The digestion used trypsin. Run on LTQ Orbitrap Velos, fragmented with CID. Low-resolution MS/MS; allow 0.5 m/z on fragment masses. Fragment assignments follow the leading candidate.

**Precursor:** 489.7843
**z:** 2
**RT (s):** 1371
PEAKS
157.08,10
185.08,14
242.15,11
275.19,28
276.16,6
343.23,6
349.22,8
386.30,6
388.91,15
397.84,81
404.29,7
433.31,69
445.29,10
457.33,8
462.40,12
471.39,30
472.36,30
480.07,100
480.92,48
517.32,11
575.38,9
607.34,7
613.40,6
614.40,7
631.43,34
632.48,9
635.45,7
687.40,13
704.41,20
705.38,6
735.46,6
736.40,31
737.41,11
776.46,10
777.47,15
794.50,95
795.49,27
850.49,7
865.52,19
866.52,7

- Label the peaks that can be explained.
  y2 +KK (275.19), y3 +E (404.29), y4 +I (517.32), y5 +N (631.43), y6 +Y (794.50), y6++ (397.84), y7 +A (865.52), y7++ (433.31), b2 +LA (185.08), b4 +YN (462.40), b5 +I (575.38), b6 +E (704.41), y3-H2O (386.30), y5-H2O (613.40), y5-NH3 (614.40), y6-H2O (776.46), y6-NH3 (777.47), y6-H2O++ (388.91), b4-NH3 (445.29), b6-NH3 (687.40), a2 (157.08), y5 isotope (632.48), b6 isotope (705.38), y6 isotope (795.49), y7 isotope (866.52)

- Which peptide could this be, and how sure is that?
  {"LAYNIEKK": "99%"}

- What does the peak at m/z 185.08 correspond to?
  At m/z 185.08: b2, corresponding to the first 2 residues (LA), charge 1+.